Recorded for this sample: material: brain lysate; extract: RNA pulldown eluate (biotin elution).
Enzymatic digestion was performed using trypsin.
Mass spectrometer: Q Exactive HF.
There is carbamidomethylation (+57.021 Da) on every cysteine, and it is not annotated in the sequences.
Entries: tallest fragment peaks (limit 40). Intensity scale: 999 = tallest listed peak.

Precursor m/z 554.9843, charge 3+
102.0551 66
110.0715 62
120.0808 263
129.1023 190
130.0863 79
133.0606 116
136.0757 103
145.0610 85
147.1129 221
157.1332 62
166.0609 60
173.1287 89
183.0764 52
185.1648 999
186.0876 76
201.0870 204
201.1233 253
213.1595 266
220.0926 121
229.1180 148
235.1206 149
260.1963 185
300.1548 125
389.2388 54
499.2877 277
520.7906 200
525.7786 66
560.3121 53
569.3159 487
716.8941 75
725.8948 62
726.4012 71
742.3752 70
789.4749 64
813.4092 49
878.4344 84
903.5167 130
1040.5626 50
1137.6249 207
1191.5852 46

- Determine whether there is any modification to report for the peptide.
  None.

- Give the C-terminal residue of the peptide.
  K = lysine.

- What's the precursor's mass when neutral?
  Take the m/z, subtract 1.00728, multiply what remains by 3, and you get 1661.931 Da.

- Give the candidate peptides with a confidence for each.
  LVEALPHNTSLVELK, probability 99%

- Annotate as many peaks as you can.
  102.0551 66 imm E
110.0715 62 imm H
120.0808 263 n/a
129.1023 190 y1-H2O
130.0863 79 y1-NH3
133.0606 116 n/a
136.0757 103 n/a
145.0610 85 n/a
147.1129 221 y1
157.1332 62 n/a
166.0609 60 n/a
173.1287 89 int. SL-CO
183.0764 52 int. EA-H2O
185.1648 999 a2
186.0876 76 n/a
201.0870 204 int. EA
201.1233 253 int. SL
213.1595 266 b2
220.0926 121 n/a
229.1180 148 int. VE
235.1206 149 int. PH
260.1963 185 y2
300.1548 125 int. VEA
389.2388 54 y3
499.2877 277 n/a
520.7906 200 y9 2+
525.7786 66 n/a
560.3121 53 y10-H2O 2+
569.3159 487 y10 2+
716.8941 75 y13-H2O 2+
725.8948 62 y13 2+
726.4012 71 y13 2+ 13C
742.3752 70 n/a
789.4749 64 y7
813.4092 49 n/a
878.4344 84 n/a
903.5167 130 y8
1040.5626 50 y9
1137.6249 207 y10
1191.5852 46 n/a